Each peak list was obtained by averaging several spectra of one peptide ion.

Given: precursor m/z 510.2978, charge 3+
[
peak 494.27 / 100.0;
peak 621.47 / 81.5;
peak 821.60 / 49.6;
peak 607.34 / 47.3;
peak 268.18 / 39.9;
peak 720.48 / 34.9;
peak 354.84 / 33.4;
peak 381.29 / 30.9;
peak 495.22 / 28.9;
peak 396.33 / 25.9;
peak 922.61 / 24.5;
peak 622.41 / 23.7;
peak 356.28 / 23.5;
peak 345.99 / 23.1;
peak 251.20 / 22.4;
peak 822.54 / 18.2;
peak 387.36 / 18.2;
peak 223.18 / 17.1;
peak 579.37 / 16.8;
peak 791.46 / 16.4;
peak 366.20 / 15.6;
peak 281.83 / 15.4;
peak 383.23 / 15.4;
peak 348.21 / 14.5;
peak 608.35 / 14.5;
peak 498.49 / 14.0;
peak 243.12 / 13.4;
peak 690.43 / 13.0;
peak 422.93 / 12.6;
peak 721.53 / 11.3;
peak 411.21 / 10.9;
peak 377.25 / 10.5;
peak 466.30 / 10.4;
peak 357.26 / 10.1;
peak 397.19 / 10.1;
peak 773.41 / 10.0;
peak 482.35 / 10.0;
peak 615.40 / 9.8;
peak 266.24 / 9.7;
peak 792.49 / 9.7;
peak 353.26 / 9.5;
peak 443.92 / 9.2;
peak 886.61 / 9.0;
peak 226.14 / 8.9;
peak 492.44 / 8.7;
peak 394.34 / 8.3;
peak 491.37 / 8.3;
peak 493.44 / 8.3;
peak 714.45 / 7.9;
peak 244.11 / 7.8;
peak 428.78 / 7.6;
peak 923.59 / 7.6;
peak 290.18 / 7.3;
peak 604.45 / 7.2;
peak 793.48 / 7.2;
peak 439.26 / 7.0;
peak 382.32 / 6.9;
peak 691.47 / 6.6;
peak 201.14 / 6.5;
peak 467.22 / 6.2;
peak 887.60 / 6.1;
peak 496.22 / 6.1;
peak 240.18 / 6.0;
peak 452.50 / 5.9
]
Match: HIDQITTVLNQL[Label:13C(6)]K
How sure: 0.99
Molecular formula: C61[13C]6H115N19O21
Calculated mass: 1527.8716 Da
Share of listed intensity explained: 64%
Source protein: Thymidylate synthase (thyA, P0A884)
Peak labels:
* 223.18 = a2
* 251.20 = b2
* 266.24 = y2
* 348.21 = b3-H2O
* 354.84 = b6++
* 366.20 = b3
* 377.25 = y3-NH3
* 394.34 = y3
* 396.33 = b7-H2O++
* 411.21 = y7++
* 466.30 = a4
* 491.37 = y4-NH3
* 494.27 = b4
* 495.22 = b4 isotope
* 579.37 = a5
* 604.45 = y5-NH3
* 607.34 = b5
* 608.35 = b5 isotope
* 621.47 = y5
* 622.41 = y5 isotope
* 690.43 = b6-H2O
* 691.47 = b6-H2O isotope
* 720.48 = y6
* 721.53 = y6 isotope
* 791.46 = b7-H2O
* 792.49 = b7-H2O isotope
* 821.60 = y7
* 822.54 = y7 isotope
* 922.61 = y8
* 923.59 = y8 isotope

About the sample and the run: The sample was sourced from Escherichia coli. Dissociation method: HCD. Fragment masses are of low resolution, good to about 0.5 m/z.